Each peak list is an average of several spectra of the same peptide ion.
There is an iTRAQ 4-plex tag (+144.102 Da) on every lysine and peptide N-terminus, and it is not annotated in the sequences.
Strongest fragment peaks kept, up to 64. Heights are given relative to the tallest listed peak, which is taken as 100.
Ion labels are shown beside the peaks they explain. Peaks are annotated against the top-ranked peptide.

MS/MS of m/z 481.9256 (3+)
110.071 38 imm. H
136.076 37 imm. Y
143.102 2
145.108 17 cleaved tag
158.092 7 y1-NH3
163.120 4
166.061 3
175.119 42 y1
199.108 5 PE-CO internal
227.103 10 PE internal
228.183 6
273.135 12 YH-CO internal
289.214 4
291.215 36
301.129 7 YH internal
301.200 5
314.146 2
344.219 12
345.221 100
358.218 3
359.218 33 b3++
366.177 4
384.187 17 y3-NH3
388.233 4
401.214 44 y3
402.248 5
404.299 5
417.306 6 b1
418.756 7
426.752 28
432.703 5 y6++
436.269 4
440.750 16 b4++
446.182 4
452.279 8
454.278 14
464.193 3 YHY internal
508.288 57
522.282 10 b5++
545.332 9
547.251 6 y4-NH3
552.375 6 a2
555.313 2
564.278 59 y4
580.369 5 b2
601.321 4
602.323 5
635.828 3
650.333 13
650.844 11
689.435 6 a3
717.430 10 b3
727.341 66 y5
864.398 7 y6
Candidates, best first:
- KYHYYPER	99%
Elemental formula: C63[13C]6H98N16[15N]2O16; Calculated monoisotopic mass: 1442.7550 Da

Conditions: The sample analysed here came from Plasmodium falciparum. Acquired with HCD fragmentation.